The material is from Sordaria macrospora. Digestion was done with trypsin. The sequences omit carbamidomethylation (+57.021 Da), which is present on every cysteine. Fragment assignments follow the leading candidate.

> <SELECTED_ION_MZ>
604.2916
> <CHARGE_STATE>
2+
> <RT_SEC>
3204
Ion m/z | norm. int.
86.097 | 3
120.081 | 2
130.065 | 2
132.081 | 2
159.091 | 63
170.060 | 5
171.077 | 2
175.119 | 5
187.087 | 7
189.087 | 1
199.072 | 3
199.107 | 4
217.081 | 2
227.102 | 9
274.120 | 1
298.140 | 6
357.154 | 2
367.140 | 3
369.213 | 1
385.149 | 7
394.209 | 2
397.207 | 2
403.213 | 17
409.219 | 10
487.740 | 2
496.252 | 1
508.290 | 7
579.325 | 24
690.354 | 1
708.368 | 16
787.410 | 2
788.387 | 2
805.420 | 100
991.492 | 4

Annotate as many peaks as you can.
805.420 (y7), 159.091 (immonium W), 579.325 (y5), 403.213 (y7++), 708.368 (y6), 409.219 (y3), 227.102 (int(PE)), 385.149 (b3-H2O), 508.290 (y4), 298.140 (int(PEA)), 175.119 (y1), 199.107 (int(PE-CO)), 991.492 (y8), 199.072 (b2-H2O), 787.410 (y7-H2O), 120.081 (immonium F), 217.081 (b2), 487.740 (y8-NH3++), 788.387 (y7-NH3), 397.207 (int(PEAV)), 394.209 (y7-H2O++), 189.087 (a2), 274.120 (int(SW)), 690.354 (y6-H2O), 496.252 (y8++)

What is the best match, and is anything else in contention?
ESWPEAVSFR, 0.99